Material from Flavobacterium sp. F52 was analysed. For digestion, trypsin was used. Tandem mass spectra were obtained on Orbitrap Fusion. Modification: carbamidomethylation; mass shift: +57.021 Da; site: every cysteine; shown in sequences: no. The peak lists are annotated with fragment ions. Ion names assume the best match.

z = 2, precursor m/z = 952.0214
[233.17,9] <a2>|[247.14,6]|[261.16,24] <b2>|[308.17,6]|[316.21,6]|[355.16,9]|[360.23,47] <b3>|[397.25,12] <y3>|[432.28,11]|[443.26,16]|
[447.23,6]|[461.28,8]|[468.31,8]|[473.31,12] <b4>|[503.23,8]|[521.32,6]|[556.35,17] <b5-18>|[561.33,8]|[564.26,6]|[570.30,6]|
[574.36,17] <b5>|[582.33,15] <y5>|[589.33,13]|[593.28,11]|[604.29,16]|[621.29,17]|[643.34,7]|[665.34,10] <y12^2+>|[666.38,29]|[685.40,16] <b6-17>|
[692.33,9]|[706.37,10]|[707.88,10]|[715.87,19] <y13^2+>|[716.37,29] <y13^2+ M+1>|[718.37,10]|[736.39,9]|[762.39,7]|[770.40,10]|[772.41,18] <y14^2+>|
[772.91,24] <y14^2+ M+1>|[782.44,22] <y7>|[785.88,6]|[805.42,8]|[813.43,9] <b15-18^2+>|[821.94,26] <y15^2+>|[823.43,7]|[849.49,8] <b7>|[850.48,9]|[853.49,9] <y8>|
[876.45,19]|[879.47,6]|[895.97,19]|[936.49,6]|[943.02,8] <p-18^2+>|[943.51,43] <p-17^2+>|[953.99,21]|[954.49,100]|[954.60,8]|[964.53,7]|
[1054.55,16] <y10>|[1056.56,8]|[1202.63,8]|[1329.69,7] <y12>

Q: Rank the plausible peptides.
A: IFVLTQFNSASLNAHIK
Confidence: high, 99%